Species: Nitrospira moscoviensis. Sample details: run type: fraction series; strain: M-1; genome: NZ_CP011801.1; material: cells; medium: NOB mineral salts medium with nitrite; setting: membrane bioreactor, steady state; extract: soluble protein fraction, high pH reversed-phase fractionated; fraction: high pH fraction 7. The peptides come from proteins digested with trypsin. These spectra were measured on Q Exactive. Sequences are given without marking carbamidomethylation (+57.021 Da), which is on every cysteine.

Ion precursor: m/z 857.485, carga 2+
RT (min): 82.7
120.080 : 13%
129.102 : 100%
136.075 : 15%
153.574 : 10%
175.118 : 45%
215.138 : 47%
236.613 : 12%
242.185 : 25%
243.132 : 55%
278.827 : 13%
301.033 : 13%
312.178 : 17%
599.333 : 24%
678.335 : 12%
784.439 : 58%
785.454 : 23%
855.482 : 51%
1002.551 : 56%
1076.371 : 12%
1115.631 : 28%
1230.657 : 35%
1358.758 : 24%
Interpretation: ELLKDLFAPVLYHR
Confidence in the match: 0.99
Modifications: none
Molecular formula: C82H128N20O20
Calculated mass: 1712.9614 Da
Explained intensity: 72%
Bond coverage: 9 of 13
Species: Nitrospira moscoviensis
Ions assigned: 120.08 imm F, 136.08 imm Y, 175.12 y1, 215.14 a2, 242.19 internal LK, 243.13 b2, 312.18 y2, 599.33 b5, 784.44 y6, 855.48 y7, 1002.55 y8, 1115.63 y9, 1230.66 y10, 1358.76 y11